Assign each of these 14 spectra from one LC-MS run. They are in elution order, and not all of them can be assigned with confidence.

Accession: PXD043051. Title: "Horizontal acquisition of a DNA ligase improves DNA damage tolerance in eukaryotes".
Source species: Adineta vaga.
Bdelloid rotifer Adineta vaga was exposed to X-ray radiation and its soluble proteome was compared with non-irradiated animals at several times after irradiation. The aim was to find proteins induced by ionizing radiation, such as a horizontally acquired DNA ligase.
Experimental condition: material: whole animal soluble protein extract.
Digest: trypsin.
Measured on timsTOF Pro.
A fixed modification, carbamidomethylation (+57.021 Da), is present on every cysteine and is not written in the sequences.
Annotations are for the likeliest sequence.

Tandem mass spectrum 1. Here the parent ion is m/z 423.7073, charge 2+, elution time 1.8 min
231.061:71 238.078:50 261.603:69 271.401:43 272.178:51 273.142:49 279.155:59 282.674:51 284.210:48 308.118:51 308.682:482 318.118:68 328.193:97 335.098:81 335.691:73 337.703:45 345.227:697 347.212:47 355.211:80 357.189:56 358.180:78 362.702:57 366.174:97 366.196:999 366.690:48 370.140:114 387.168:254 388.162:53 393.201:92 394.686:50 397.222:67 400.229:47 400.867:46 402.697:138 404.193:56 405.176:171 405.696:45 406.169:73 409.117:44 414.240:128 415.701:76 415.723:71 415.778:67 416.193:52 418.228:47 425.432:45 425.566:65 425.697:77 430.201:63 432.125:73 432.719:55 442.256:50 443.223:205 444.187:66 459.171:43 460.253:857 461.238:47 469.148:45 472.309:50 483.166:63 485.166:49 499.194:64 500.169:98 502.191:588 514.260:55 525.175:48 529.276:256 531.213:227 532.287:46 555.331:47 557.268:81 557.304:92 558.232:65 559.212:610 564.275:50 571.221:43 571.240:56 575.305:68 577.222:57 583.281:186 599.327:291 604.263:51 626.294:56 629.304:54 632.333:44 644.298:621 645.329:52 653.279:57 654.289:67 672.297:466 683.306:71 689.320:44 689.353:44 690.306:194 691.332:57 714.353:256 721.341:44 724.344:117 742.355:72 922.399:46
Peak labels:
ion	m/z
y3	345.227
y4	460.253
y5^2	308.682
y6^2	366.196
b2	231.061
b3	387.168
b4	502.191
b5	559.212
b6	672.297
y3-NH3	328.193
y4-NH3	443.223
y5-NH3	599.327
y6-NH3	714.353
y6-H2O^2	357.189
b3-NH3	370.140
b4-NH3	485.166
b6-H2O	654.289
a6	644.298
DRDG internal	444.187
Sequences that fit:
#1 DDRDGIR [90%]
Neutral mass: 845.400 Da

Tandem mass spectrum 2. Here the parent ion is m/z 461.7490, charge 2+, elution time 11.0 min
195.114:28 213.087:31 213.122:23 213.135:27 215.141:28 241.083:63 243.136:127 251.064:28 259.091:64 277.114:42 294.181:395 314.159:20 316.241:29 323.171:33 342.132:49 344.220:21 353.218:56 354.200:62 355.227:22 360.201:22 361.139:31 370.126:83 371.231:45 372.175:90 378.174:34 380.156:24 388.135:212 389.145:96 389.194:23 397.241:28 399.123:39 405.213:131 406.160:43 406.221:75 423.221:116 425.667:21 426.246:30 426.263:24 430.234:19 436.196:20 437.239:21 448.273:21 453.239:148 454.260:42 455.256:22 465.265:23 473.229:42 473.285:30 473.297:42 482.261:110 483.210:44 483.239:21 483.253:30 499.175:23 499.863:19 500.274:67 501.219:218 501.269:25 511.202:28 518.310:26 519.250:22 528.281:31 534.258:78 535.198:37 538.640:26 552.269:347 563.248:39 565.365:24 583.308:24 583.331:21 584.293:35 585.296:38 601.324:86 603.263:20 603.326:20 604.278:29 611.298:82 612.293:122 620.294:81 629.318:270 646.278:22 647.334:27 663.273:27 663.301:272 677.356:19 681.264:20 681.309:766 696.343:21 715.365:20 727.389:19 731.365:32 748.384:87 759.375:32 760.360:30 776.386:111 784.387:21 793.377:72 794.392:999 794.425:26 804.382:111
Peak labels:
ion	m/z
y2	294.181
y3	423.221
y4	552.269
y5	681.309
y6	794.392
b3	371.231
b4	500.274
b5	629.318
b6	776.386
y3-H2O	405.213
y4-H2O	534.258
y5-H2O	663.301
y6-NH3^2	389.194
b3-H2O	353.218
b3-NH3	354.200
b4-H2O	482.261
b4-NH3	483.239
b5-H2O	611.298
b5-NH3	612.293
a5	601.324
prec-NH3^2	453.239
LE-CO internal	215.141
LE internal	243.136
EEE-H2O internal	370.126
LEE internal	372.175
EEE internal	388.135
EEF internal	406.160
LEEE internal	501.219
Sequences that fit:
#1 KLEEEFK [85%]
#2 KIEEEFK [10%]
Neutral mass: 921.483 Da

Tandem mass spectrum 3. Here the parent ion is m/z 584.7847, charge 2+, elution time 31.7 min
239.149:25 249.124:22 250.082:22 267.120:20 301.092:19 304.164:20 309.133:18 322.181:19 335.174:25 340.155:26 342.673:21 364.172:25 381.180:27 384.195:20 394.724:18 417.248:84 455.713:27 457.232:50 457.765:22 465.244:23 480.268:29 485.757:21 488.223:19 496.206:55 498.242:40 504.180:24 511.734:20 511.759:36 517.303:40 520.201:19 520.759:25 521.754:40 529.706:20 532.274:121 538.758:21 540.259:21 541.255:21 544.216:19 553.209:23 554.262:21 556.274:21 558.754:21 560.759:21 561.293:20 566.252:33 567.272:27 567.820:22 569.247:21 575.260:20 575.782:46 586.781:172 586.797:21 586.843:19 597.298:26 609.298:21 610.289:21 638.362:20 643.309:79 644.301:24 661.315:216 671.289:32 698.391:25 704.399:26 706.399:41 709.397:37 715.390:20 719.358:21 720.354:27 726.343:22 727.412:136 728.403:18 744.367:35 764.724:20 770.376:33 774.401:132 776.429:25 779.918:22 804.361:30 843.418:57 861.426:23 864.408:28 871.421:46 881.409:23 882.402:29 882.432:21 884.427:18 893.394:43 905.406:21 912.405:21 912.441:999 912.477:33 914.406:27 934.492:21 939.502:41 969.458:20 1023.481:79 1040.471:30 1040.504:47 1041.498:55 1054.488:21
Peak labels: no assignments
Sequences that fit: unknown
Neutral mass: 1167.555 Da

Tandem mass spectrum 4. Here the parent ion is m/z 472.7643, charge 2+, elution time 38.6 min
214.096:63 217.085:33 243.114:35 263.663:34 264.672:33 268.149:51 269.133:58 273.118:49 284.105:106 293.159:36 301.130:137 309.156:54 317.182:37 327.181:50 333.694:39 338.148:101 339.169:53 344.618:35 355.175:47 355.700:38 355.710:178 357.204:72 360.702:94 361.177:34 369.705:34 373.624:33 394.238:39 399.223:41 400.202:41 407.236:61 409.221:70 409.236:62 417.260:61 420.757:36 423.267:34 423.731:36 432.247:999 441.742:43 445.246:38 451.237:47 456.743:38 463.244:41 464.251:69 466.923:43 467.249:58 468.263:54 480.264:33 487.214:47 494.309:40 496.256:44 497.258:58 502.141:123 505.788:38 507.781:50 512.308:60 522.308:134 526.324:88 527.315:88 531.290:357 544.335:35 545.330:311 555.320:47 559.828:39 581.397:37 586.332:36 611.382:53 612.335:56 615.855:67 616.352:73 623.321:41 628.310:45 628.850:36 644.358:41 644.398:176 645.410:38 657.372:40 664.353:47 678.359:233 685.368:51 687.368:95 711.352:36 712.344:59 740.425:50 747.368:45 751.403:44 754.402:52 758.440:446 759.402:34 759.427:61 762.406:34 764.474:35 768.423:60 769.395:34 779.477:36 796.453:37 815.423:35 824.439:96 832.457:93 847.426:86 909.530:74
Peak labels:
ion	m/z
y4	432.247
y5	545.330
y6	644.398
y7	758.440
b2	301.130
b3	400.202
y3-H2O	317.182
y5-H2O	527.315
y7-H2O	740.425
b2-NH3	284.105
b4-NH3	496.256
prec-NH3^2	464.251
IPST internal	399.223
Sequences that fit:
#1 WNVIPSTK [60%]
Neutral mass: 943.514 Da

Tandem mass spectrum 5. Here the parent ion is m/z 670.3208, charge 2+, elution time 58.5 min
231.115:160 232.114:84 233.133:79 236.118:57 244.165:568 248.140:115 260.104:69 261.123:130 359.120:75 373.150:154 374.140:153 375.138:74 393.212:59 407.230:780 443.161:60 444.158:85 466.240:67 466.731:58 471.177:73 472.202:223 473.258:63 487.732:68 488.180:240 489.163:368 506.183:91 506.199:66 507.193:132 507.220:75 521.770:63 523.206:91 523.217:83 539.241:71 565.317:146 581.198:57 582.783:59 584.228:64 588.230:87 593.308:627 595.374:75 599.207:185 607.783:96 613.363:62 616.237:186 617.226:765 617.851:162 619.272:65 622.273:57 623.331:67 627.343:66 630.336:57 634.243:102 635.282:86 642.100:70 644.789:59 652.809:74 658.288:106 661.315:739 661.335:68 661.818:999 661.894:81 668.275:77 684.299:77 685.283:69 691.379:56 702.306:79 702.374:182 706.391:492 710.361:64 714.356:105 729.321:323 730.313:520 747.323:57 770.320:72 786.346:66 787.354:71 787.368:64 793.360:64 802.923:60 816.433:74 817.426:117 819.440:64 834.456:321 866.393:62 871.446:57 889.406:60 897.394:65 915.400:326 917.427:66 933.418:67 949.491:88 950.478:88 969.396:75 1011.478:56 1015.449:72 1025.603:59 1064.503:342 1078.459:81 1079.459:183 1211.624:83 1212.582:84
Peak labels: no assignments
Sequences that fit: no reliable match
Neutral mass: 1338.627 Da

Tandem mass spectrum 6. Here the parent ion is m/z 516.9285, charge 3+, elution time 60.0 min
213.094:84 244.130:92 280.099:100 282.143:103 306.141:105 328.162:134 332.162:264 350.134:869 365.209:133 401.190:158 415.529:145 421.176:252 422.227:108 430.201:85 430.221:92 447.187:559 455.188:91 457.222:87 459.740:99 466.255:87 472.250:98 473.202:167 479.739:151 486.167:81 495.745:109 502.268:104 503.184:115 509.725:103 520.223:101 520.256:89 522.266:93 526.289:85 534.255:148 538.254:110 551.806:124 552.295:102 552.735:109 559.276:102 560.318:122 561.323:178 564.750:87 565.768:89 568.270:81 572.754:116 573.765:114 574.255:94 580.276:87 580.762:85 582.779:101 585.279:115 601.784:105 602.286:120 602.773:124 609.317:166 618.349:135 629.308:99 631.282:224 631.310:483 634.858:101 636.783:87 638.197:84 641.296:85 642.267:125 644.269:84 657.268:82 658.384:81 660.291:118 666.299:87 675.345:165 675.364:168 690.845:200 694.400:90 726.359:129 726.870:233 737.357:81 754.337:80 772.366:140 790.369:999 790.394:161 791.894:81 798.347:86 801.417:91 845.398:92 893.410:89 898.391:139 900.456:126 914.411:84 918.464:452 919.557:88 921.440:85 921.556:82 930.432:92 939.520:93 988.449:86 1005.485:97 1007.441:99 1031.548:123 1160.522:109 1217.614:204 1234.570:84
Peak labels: no assignments
Sequences that fit: unassigned
Neutral mass: 1547.764 Da

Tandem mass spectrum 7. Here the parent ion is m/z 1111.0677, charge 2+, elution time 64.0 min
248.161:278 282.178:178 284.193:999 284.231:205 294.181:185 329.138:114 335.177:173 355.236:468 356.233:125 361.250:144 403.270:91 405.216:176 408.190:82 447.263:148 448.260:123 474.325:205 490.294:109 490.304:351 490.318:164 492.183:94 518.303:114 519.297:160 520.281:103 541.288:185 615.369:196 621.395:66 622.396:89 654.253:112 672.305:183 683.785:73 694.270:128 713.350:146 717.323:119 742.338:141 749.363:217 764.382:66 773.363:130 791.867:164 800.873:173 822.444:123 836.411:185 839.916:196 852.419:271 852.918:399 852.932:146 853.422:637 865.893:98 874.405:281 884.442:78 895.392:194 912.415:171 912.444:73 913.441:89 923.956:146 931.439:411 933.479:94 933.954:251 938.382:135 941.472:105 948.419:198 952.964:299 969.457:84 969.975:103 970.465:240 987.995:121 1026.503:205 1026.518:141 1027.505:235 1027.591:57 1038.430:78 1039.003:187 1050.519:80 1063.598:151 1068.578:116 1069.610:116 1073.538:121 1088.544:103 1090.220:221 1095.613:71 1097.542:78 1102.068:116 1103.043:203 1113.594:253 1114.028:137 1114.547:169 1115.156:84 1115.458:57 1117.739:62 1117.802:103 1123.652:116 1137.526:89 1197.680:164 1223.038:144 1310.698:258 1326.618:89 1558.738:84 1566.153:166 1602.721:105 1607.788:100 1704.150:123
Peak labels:
ion	m/z
y2	248.161
y3	361.250
y4	474.325
y5	621.395
y15^2	852.419
y16^2	933.954
b3	284.193
b4	355.236
b5	518.303
b8	912.444
b9	969.457
b15^2	800.873
b16^2	874.405
b11-NH3	1137.526
b15-H2O^2	791.867
b16-NH3^2	865.893
a5	490.304
a8	884.442
a9	941.472
prec-H2O^2	1102.068
VIAY internal	447.263
y15^2+i	852.918
y15^2+2i	853.422
Sequences that fit:
#1 AVIAYPCHGQGGNQFFLLTK [90%]
Neutral mass: 2220.121 Da

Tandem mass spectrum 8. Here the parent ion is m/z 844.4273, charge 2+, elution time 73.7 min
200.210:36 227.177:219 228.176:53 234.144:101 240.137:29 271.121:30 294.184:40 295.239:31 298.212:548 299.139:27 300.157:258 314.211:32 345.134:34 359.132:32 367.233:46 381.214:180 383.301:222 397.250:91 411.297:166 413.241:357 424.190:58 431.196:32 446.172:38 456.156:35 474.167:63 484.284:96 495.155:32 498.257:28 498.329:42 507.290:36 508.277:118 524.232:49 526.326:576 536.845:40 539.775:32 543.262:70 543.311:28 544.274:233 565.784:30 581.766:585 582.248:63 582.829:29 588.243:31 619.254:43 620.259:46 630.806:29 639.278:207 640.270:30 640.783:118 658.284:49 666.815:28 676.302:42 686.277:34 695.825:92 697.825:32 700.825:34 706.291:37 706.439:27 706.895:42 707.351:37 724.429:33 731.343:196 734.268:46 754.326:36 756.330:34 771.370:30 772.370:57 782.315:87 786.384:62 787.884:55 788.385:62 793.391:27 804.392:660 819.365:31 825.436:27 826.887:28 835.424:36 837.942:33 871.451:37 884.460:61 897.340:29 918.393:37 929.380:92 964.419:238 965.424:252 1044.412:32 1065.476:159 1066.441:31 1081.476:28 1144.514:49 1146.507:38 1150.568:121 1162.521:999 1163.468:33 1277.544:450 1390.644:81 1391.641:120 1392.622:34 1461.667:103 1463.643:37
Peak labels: no assignments
Sequences that fit: unidentified
Neutral mass: 1686.840 Da

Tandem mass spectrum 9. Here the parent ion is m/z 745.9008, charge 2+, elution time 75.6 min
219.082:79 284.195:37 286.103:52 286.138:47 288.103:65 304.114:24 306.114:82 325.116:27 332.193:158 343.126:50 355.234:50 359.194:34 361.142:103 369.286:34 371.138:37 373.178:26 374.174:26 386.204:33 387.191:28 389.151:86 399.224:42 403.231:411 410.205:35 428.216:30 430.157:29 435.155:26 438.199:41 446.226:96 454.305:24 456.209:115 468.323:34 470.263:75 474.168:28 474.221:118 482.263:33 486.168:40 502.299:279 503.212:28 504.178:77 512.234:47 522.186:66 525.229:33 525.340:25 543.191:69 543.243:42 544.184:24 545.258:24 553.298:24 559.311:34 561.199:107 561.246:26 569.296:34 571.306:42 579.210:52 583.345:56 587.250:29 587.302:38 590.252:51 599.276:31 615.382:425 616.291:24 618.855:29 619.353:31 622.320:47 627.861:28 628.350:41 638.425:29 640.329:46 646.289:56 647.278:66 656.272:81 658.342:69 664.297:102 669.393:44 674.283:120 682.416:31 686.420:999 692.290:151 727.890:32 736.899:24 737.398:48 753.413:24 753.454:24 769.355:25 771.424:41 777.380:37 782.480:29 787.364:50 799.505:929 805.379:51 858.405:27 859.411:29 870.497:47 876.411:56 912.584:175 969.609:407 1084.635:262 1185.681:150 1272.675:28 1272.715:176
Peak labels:
ion	m/z
y3	332.193
y4	403.231
y5	502.299
y6	615.382
y7	686.420
y8	799.505
b6	561.246
b7	692.290
b8	805.379
b9	876.411
y4-NH3	386.204
y7-NH3	669.393
y8-NH3	782.480
y13-H2O	1272.675
b6-H2O	543.243
b7-H2O	674.283
b8-H2O	787.364
b9-H2O	858.405
a7	664.297
a8	777.380
prec-H2O^2	736.899
AIV internal	284.195
STD-H2O internal	286.103
STD internal	304.114
AIVA internal	355.234
b9-H2O+i	859.411
Sequences that fit:
#1 SLSTDGMLAIVAGQK [75%]
Neutral mass: 1489.787 Da

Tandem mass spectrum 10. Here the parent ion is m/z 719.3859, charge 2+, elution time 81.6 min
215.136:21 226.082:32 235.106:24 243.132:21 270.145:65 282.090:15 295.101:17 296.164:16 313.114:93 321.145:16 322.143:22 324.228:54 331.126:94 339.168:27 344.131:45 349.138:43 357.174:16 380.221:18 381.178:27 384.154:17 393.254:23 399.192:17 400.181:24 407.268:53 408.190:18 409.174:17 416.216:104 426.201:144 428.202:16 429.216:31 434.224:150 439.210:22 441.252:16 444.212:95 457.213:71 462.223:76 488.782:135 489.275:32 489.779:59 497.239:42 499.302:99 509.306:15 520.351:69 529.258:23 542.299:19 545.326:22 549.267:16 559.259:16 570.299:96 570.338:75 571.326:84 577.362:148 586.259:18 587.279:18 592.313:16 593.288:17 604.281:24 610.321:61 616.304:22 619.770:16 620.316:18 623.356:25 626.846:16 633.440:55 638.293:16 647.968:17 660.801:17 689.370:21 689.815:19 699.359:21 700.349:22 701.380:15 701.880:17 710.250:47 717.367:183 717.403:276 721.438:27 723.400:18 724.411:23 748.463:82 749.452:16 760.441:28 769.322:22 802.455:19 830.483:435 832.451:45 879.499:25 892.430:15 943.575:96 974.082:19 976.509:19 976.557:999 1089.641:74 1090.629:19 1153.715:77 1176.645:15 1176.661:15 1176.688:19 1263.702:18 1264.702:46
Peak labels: no assignments
Sequences that fit: no confident match
Neutral mass: 1436.757 Da

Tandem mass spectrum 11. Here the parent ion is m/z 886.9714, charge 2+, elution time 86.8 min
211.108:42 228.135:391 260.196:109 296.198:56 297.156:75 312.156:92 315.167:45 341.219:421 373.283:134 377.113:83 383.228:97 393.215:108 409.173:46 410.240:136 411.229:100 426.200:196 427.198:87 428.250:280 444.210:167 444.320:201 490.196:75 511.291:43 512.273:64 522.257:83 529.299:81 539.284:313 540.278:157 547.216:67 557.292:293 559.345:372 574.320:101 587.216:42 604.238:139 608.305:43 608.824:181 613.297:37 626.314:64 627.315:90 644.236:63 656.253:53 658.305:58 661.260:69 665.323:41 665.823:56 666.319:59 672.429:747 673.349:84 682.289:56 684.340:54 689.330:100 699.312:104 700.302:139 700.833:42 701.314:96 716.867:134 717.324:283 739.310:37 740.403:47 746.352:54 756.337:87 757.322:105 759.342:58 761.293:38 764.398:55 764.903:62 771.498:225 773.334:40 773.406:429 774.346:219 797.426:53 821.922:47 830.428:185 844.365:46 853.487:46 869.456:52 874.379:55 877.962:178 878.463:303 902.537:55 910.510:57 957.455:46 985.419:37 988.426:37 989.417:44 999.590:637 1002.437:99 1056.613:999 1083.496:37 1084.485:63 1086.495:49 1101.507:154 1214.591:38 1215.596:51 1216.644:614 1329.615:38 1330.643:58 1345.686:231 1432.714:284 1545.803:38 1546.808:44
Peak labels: no assignments
Sequences that fit: unknown
Neutral mass: 1771.928 Da

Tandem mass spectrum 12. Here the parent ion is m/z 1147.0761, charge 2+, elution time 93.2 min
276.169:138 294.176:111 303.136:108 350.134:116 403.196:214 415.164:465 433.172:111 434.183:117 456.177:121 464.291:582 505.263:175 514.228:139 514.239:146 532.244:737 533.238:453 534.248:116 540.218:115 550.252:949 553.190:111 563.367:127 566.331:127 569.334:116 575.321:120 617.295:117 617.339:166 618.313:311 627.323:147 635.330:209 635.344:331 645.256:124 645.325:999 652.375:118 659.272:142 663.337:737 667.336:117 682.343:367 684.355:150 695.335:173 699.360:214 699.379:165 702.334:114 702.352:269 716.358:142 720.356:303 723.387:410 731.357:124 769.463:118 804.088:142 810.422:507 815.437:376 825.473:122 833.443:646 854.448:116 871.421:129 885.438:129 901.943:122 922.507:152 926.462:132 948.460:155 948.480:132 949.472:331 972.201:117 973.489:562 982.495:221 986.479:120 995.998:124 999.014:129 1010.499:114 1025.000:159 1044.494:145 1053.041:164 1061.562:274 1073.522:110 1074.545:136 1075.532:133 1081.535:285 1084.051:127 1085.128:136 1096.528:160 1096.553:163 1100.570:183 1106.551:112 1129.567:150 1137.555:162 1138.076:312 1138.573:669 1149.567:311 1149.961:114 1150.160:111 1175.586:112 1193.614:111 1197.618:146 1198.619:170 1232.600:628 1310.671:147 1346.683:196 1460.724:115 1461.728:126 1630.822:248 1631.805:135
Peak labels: no assignments
Sequences that fit: no peptide assigned
Neutral mass: 2292.138 Da

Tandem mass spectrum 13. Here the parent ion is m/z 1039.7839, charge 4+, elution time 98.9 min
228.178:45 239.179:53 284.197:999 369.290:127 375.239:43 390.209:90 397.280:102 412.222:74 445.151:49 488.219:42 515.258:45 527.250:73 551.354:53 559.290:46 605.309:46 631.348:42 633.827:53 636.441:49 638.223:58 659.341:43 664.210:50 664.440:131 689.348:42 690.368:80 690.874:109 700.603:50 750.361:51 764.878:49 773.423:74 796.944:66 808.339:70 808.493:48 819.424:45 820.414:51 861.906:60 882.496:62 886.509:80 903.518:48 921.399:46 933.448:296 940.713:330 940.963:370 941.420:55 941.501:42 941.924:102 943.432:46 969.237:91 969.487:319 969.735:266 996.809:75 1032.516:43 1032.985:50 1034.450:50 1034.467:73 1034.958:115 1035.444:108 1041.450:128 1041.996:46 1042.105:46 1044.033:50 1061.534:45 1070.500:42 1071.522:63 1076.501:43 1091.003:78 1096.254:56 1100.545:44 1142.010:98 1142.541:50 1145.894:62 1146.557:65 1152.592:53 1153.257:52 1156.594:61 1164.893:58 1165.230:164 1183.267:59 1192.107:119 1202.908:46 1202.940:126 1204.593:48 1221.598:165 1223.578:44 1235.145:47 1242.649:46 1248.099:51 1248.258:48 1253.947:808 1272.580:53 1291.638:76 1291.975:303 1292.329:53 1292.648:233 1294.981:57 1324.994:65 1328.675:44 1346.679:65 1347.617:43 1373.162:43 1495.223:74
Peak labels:
ion	m/z
y3	390.209
y8	933.448
y9	1070.500
y16^2	941.420
y18^2	1034.450
y19^2	1091.003
y30^3	1145.894
y31^3	1164.893
y33^3	1221.598
y34^3	1253.947
y35^3	1291.638
b3	284.197
b4	397.280
b6	551.354
b7	664.440
b9	808.493
a7	636.441
MIDQ internal	488.219
PGLGSF internal	559.290
y16^2+i	941.924
y18^2+i	1034.958
y31^3+i	1165.230
y35^3+i	1291.975
Sequences that fit:
#1 ALVLPGLGSFTIIDHQLVTLADCGSNFFVHPSMIDQSR [90%]
Neutral mass: 4155.106 Da

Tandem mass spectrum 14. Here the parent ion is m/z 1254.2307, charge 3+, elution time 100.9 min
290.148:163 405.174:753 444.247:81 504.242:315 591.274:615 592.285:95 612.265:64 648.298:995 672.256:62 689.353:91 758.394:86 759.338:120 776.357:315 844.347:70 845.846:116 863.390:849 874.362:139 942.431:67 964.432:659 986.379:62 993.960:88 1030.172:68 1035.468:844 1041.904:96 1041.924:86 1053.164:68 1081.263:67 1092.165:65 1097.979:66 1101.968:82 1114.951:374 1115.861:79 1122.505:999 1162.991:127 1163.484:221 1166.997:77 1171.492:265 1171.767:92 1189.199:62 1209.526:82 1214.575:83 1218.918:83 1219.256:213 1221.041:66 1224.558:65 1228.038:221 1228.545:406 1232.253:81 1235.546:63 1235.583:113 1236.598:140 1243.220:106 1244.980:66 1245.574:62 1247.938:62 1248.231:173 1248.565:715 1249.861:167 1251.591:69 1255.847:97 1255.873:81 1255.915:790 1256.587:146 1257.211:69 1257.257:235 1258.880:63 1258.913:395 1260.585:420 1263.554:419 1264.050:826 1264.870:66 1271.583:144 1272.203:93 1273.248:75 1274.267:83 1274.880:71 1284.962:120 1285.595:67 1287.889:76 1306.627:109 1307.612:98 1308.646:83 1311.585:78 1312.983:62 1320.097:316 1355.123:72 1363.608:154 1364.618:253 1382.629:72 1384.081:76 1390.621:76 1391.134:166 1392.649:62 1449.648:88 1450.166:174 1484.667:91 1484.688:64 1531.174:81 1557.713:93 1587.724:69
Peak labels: no assignments
Sequences that fit: none found
Neutral mass: 3759.670 Da